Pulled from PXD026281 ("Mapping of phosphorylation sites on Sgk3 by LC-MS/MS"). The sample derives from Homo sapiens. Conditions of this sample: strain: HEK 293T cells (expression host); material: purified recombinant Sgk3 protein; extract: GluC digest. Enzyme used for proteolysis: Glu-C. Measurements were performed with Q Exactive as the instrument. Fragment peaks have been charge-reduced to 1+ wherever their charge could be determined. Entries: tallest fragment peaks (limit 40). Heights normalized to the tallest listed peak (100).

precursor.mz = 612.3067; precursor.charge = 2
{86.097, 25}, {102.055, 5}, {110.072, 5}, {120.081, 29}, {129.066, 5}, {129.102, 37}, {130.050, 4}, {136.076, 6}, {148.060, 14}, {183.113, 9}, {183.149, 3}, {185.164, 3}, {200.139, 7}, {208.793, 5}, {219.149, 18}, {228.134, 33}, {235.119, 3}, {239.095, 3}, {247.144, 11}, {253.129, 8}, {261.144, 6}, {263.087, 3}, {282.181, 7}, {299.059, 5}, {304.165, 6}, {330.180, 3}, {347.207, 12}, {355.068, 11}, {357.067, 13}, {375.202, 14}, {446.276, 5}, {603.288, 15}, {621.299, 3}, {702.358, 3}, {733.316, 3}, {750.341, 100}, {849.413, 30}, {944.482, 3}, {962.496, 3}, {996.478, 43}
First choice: AGVFVPRSFDE
Estimated confidence: 99%
Mods: none | Chemical formula: C56H82N14O17 | Calculated mass: 1222.5982 Da | Precursor error: +0.5 ppm | Bonds covered: 6 of 10 | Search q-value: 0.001 | Source protein: ATP-citrate synthase (ACLY, P53396) | Location: 782-792 | Protein's organism: Homo sapiens | Neutral mass: 1222.599 Da
Fragment matches: {"y1": 148.060, "y2": 263.087, "y6": 750.341, "y7": 849.413, "y8": 996.478, "b2": 129.066, "b3": 228.134, "b4": 375.202, "y1-H2O": 130.050, "y6-NH3": 733.316, "a3": 200.139, "a4": 347.207, "internal VF-CO": 219.149, "internal VF": 247.144, "internal GVF": 304.165, "internal PRSFD": 603.288, "E immonium": 102.055, "F immonium": 120.081}